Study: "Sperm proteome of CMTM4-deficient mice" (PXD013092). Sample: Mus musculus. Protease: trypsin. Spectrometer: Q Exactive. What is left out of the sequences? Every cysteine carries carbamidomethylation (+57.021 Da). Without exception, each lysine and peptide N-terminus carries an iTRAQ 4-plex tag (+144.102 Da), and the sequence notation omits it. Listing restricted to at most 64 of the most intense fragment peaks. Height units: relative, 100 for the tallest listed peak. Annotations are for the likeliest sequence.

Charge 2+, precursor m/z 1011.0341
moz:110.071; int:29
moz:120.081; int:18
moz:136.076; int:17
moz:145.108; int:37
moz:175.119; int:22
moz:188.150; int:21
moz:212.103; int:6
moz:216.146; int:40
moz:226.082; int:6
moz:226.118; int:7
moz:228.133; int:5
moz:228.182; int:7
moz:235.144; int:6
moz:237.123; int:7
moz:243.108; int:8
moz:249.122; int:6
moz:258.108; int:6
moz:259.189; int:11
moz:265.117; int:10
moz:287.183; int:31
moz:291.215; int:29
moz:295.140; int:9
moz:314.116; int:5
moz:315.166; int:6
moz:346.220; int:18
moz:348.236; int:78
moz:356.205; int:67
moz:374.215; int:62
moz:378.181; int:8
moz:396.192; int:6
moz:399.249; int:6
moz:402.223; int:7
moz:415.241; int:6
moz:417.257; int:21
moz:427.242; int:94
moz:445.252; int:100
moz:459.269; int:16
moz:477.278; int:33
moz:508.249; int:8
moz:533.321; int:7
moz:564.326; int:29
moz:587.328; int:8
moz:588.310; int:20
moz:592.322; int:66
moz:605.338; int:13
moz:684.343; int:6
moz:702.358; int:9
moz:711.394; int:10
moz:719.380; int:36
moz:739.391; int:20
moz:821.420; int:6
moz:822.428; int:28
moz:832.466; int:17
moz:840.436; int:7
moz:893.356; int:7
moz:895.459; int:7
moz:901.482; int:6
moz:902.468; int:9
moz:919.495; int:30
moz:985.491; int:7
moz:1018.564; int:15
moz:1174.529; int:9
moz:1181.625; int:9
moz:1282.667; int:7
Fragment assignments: 291.22 y1, 348.24 y2, 477.28 y3, 605.34 y4, 719.38 y5, 832.47 y6, 919.50 y7, 1018.56 y8, 1181.63 y9, 1282.67 y10, 216.15 b1, 287.18 b2, 374.22 b3, 445.25 b4, 592.32 b5, 739.39 b6, 840.44 b7, 459.27 y3-H2O, 587.33 y4-H2O, 588.31 y4-NH3, 702.36 y5-NH3, 901.48 y7-H2O, 902.47 y7-NH3, 356.21 b3-H2O, 427.24 b4-H2O, 822.43 b7-H2O, 985.49 b8-H2O, 188.15 a1, 259.19 a2, 346.22 a3, 417.26 a4, 564.33 a5, 711.39 a6, 228.13 internal-LN, 237.12 internal-TY-CO, 243.11 internal-NQ, 249.12 internal-FT, 258.11 internal-QE, 265.12 internal-TY, 315.17 internal-SLN, 378.18 internal-FFT-H2O, 396.19 internal-FFT, 120.08 imm F, 136.08 imm Y, 145.11 cleaved tag
Sequences that fit:
- AASAFFTYVSLNQEGK	near certain
Monoisotopic mass: 2020.0509 Da | Intensity explained: 87% | Bonds covered: 15 of 15 | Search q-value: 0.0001 | Protein match: Cytosolic acyl coenzyme A thioester hydrolase (Acot7, Q91V12) | Protein's organism: Mus musculus | Neutral mass: 2020.054 Da | Stretches of unproven order: none